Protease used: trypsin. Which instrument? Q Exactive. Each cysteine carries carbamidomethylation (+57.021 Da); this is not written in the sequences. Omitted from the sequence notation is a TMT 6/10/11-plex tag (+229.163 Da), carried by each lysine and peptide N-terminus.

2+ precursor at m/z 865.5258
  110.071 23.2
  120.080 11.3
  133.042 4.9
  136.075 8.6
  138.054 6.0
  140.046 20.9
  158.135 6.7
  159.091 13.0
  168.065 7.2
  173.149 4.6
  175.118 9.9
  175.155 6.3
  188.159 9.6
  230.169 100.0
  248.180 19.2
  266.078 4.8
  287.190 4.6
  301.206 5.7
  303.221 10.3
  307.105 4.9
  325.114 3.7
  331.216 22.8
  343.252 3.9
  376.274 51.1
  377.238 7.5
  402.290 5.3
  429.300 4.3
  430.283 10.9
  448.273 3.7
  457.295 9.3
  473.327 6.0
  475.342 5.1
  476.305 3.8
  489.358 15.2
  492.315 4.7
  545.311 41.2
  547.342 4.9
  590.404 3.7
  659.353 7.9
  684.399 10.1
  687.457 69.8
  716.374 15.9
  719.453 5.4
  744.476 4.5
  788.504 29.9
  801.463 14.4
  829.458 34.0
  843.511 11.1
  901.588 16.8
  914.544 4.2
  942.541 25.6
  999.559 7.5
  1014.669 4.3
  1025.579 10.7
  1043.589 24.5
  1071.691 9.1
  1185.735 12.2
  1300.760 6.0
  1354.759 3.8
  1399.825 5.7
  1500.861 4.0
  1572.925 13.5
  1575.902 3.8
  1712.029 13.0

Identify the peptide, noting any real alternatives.
TVDNGLLTPTLK (near certain)

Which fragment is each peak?
ion	m/z
cleaved tag	230.17
a1	303.22
b1	331.22
y1	376.27
a2	402.29
b2	430.28
y2	489.36
b3	545.31
y3	590.40
b4	659.35
y4	687.46
b5	716.37
y5	788.50
a6	801.46
b6	829.46
y6	901.59
a7	914.54
b7	942.54
y7	1014.67
b8-18	1025.58
b8	1043.59
y8	1071.69
y9	1185.74
y10	1300.76
y11	1399.83

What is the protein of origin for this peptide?
Long-chain-fatty-acid--CoA ligase (NEMVEDRAFT_v1g239941, A7RQC0), residues 621 to 632.

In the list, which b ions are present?
b1, b2, b3, b4, b5, b6, b7 and b8.

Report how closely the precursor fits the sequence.
The theoretical m/z is 865.5268, which gives an error of -1.2 ppm.

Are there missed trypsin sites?
There are none.